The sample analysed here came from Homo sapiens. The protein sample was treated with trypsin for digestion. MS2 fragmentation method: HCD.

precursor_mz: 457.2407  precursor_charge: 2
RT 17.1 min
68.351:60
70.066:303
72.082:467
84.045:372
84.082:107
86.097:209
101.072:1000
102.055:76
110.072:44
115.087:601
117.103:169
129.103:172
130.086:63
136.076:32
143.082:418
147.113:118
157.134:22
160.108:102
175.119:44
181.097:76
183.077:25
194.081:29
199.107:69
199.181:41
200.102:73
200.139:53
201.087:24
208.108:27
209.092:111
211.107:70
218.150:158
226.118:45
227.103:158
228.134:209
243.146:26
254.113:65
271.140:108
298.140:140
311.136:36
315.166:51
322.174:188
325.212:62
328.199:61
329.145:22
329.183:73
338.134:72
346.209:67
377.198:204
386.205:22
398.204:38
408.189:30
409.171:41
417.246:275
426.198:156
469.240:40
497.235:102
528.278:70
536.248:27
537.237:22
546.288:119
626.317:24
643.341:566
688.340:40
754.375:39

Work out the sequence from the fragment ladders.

Precursor m/z = 457.2407, charge = 2+, neutral mass = 912.467 Da.

y ladder, read from the C-terminal end, beginning with water plus a proton (19.018):
y1 147.113: +128.095 = K
y2 218.150: +71.037 = A
y3 346.209: +128.059 = Q
y4 417.246: +71.037 = A
y5 546.288: +129.042 = E
y6 643.341: +97.053 = P
Going from the last y ion to the whole peptide (MH+): 270.13 = a gap, perhaps N + R

Starting from a proton (1.007), the b series reads from the N-terminus:
b? 143.082: +142.075 = a gap consistent with A + A
b? 271.140: +128.058 = Q
b? 497.235: +226.095 = a gap, perhaps E + P

Combined: [142.075 Da]QPEAQAK. These steps give only the mass of each gap.

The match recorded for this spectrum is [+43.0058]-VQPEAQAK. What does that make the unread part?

[+43.0058]-V weighs 142.074, for the gap of 142.075.
Whole peptide: calculated 912.466 Da, measured 912.467.

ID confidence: 0.99
Peak labels:
- P immonium, 70.07
- V immonium, 72.08
- E-H2O immonium, 84.05
- K-NH3 immonium, 84.08
- Q immonium, 101.07
- E immonium, 102.06
- a1, 115.09
- y1-H2O, 129.10
- y1-NH3, 130.09
- b1, 143.08
- y1, 147.11
- internal EA-H2O, 183.08
- internal PE-CO, 199.11
- internal AQ, 200.10
- y2-H2O, 200.14
- internal EA, 201.09
- internal PE-H2O, 209.09
- y2, 218.15
- internal QP, 226.12
- internal PE, 227.10
- a2, 243.15
- b2-NH3, 254.11
- b2, 271.14
- internal PEA, 298.14
- internal EAQ-H2O, 311.14
- y6 2+, 322.17
- y3-H2O, 328.20
- internal EAQ, 329.15
- y3-NH3, 329.18
- y3, 346.21
- y7-H2O 2+, 377.20
- y7 2+, 386.21
- y4, 417.25
- internal QPEA, 426.20
- a4, 469.24
- b4, 497.24
- y5-H2O, 528.28
- y5, 546.29
- y6-NH3, 626.32
- y6, 643.34
- y7-NH3, 754.38